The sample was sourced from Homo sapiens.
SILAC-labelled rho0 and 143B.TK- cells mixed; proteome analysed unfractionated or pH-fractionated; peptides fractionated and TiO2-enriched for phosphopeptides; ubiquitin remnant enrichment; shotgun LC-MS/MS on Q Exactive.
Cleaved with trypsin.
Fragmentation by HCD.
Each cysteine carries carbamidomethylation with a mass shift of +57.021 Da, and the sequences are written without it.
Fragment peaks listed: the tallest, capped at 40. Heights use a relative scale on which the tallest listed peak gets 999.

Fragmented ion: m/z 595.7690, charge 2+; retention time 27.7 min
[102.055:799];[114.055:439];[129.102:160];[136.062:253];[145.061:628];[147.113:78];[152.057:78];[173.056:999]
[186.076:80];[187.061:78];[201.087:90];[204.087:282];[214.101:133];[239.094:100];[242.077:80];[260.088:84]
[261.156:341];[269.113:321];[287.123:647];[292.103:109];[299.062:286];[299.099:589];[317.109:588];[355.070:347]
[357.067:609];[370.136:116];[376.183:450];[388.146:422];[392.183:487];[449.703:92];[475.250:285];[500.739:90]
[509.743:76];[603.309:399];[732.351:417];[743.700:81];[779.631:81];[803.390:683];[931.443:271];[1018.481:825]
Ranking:
  [+43.0058]-ESGAAEQVDNK (0.99)
Formula: C46H75N15O22 | Monoisotopic mass: 1189.5211 Da | Precursor mass error: +2.0 ppm | Backbone bonds with an ion: 10 of 10 | Protein: Rabankyrin-5 (ANKFY1, Q9P2R3) | Position in protein: 860-870 | Protein's organism: Homo sapiens | Precursor neutral mass: 1189.523 Da | Order taken from the database: none
Peak annotations: y(1) 147.113 | y(2) 261.156 | y(3) 376.183 | y(4) 475.250 | y(5) 603.309 | y(6) 732.351 | y(7) 803.390 | y(9) 931.443 | y(10) 1018.481 | y(10)^2 509.743 | b(1) 173.056 | b(2) 260.088 | b(3) 317.109 | b(4) 388.146 | y(1)-H2O 129.102 | y(10)-H2O^2 500.739 | b(2)-H2O 242.077 | b(3)-H2O 299.099 | b(4)-H2O 370.136 | a(1) 145.061 | int AE 201.087 | immonium E 102.055